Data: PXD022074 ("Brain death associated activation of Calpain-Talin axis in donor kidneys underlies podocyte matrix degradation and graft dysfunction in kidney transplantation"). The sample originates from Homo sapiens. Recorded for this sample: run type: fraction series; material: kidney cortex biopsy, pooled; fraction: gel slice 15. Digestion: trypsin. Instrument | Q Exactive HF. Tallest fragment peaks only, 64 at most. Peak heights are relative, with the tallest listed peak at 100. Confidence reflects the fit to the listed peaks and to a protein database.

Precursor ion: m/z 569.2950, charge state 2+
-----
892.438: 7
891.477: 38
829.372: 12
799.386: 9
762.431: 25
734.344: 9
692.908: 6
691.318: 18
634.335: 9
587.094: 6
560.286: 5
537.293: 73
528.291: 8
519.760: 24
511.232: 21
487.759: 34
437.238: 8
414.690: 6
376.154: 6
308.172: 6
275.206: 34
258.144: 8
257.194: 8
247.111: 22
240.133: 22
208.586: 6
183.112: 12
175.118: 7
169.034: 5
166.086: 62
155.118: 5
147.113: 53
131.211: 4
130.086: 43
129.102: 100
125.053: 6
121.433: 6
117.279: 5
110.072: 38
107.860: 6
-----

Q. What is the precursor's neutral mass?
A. 1136.575 Da, which is the difference m/z − 1.00728 multiplied by 2.

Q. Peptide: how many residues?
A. A total of 9 residues.

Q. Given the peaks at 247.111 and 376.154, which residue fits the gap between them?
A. The spacing of 129.043 matches glutamate (E), whose residue mass is 129.043.

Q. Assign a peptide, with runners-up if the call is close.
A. VM(+15.99)EKETEKK
Reliability: very high, 99%

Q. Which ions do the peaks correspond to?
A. 147.113 (y1+), 275.206 (y2+), 634.335 (y5+), 762.431 (y6+), 891.477 (y7+), 519.760 (y8++), 247.111 (b2+), 376.154 (b3+), 734.344 (b6+), 129.102 (y1-H2O+), 130.086 (y1-NH3+), 437.238 (y7-H2O++), 487.759 (y8-CH4SO++), 183.112 (b2-CH4SO+), 799.386 (b7-CH4SO+), 537.293 (precursor-CH4SO++), 560.286 (precursor-H2O++)

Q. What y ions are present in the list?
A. y1, y2, y5, y6, y7 and y8.

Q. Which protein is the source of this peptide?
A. Erlin-2 (ERLIN2, O94905), residues 233 to 241.